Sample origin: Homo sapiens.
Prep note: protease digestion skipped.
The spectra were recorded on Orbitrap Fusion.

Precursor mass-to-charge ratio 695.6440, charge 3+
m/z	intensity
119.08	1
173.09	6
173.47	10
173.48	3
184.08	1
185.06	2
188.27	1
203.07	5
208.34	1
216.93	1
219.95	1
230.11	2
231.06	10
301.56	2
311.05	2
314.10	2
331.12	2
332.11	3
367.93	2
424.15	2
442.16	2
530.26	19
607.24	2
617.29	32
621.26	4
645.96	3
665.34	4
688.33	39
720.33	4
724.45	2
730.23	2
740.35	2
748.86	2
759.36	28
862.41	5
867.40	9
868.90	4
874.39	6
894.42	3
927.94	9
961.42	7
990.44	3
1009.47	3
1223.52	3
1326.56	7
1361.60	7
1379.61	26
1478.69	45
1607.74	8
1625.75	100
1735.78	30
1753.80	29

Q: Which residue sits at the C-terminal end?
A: Glutamate (E).

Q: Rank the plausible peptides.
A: {"DDTQFVRFDSDAASPREE": "very high"}

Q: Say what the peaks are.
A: 530.26 y4, 617.29 y5, 688.33 y6, 759.36 y7, 874.39 y8, 961.42 y9, 1223.52 y11, 1379.61 y12, 1478.69 y13, 1625.75 y14, 1753.80 y15, 927.94 y16^2, 231.06 b2, 332.11 b3, 607.24 b5, 862.41 b7, 1009.47 b8, 1326.56 b11, 1361.60 y12-H2O, 1607.74 y14-H2O, 868.90 y15-NH3^2, 314.10 b3-H2O, 442.16 b4-H2O, 203.07 a2, 230.11 internal TQ

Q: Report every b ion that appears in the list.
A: b2, b3, b5, b7, b8 and b11.